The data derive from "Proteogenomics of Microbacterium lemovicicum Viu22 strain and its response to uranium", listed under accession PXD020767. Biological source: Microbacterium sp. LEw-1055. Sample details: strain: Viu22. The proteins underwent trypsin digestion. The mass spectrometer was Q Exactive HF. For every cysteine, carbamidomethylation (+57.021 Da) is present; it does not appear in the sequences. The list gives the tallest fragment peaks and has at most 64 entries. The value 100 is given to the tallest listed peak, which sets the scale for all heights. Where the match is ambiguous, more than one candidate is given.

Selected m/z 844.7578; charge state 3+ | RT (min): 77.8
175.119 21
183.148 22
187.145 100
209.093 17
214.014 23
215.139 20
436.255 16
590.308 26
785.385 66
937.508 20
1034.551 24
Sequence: TIEPPLQAYDPGSEPPHLAACIR
Est. probability: 60%
Next best: another sequence or form - 40%
Assigned peaks: 175.119 (y1); 187.145 (a2); 215.139 (b2); 436.255 (internal PPLQ); 590.308 (y5); 937.508 (y8); 1034.551 (y9)